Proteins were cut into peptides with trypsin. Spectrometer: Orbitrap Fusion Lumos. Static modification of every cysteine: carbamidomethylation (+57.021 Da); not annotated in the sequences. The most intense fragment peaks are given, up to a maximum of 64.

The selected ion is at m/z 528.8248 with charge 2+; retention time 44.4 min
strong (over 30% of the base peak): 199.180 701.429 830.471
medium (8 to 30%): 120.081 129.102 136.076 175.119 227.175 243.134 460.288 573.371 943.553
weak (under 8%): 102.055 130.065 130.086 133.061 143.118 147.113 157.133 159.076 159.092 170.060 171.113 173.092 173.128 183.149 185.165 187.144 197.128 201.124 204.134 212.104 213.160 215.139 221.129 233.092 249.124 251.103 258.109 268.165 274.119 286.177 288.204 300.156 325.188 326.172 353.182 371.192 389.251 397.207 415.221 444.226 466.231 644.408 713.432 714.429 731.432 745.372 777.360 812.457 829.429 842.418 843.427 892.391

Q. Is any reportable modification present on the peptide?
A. No, there is none to report.

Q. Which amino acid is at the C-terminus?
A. The residue is arginine (R).

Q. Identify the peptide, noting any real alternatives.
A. LLEGALATIR (confidence 0.99)

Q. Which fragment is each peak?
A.
ion	m/z
immonium E	102.06
internal AT	173.09
y1	175.12
internal TI-CO	187.14
internal TI-H2O	197.13
a2	199.18
internal TI	215.14
b2	227.18
internal LE	243.13
internal EGA	258.11
internal LAT-H2O	268.17
internal LAT	286.18
y2	288.20
internal LEG	300.16
internal LEGA	371.19
y3	389.25
y4	460.29
y5	573.37
y6	644.41
y7	701.43
y8-H2O	812.46
y8	830.47
y9	943.55

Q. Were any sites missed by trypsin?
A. Missed sites: 0.

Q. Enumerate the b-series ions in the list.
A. b2.

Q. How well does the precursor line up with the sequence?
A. The error is +1.1 ppm, given a calculated m/z of 528.8242.

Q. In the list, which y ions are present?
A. y1, y2, y3, y4, y5, y6, y7, y8 and y9.